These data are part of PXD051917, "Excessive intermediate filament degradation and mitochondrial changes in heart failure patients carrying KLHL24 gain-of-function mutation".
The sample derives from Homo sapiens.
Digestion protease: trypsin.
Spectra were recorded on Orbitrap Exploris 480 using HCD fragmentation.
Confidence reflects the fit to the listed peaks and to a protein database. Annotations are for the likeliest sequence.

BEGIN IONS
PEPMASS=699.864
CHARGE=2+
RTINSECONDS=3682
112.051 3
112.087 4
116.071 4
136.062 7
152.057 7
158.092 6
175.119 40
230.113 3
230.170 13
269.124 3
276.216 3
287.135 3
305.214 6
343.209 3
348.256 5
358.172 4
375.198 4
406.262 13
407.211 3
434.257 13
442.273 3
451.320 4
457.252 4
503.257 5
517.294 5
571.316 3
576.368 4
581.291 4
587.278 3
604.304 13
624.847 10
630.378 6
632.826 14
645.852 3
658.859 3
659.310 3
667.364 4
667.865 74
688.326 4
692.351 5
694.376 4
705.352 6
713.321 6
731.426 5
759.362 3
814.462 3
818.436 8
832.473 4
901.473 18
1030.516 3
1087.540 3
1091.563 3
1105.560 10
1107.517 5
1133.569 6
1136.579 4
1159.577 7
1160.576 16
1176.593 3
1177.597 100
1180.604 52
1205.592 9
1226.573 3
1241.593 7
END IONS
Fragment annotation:
- 175.119: y_1 +R
- 375.198: y_3 +AE
- 503.257: y_4 +Q
- 604.304: y_5 +T
- 705.352: y_6 +T
- 818.436: y_7 +L
- 434.257: b_1 +[+304.2071]-E
- 581.291: b_2 +M[+15.9949]
- 694.376: b_3 +L
- 158.092: y_1-NH3
- 287.135: y_2-NH3
- 358.172: y_3-NH3
- 587.278: y_5-NH3
- 688.326: y_6-NH3
- 901.473: y_8-CH4SO
- 517.294: b_2-CH4SO
- 630.378: b_3-CH4SO
- 731.426: b_4-CH4SO
- 832.473: b_5-CH4SO
- 406.262: a_1
- 667.865: precursor-CH4SO++
- 112.087: immonium R-NH3
- 305.214: cleaved tag
Best candidate: [+304.2071]-EM[+15.9949]LTTQAER
How sure: 0.99
PTMs: a TMTpro tag on the N-terminus and oxidation on M2
Molecular formula: C51[13C]7H100N14[15N]2O21S
Theoretical neutral mass: 1397.7145 Da
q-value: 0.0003
Taxon: Homo sapiens
Precursor neutral mass: 1397.713 Da